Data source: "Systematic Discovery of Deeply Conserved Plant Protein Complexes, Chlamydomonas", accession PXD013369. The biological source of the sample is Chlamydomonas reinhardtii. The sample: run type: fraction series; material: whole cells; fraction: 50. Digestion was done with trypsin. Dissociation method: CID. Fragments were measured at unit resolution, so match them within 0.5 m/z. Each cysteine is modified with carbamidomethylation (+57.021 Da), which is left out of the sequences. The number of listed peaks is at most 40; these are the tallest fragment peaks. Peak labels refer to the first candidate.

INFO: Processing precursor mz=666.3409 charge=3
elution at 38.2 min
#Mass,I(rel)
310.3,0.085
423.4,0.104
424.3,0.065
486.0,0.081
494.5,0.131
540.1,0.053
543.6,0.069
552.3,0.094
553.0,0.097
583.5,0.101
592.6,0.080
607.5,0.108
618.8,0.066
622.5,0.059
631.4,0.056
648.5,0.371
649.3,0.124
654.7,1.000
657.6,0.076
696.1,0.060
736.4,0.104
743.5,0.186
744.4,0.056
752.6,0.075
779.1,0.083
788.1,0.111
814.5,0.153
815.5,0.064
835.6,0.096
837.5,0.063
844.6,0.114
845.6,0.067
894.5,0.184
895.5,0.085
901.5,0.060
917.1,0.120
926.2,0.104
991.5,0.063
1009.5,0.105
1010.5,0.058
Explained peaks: {"654.7": "y13-18(2+)", "743.5": "b7", "894.5": "y8", "814.5": "b8", "494.5": "y4", "917.1": "b18-18(2+)", "844.6": "b17(2+)", "788.1": "b16(2+)", "607.5": "y5", "1009.5": "y9", "926.2": "b18(2+)", "736.4": "y6", "423.4": "y3", "583.5": "y11-18(2+)", "552.3": "b11(2+)", "895.5": "y8 M+1", "310.3": "y2", "779.1": "b16-18(2+)", "486.0": "b10-18(2+)", "592.6": "y11(2+)", "752.6": "b15(2+)", "815.5": "b8 M+1", "837.5": "y7", "696.1": "b14(2+)", "901.5": "b9", "622.5": "b13-18(2+)", "1010.5": "y9 M+1", "744.4": "b7 M+1", "631.4": "b13(2+)"}
Proposed sequence: AKEETLAASSDGTELALYK (prob. 99%)
Modified residues: none; Formula: C86H141N21O33; Intensity explained: 76%; Backbone bonds with an ion: 12 of 18; Species: Chlamydomonas reinhardtii; Precursor neutral mass: 1996.001 Da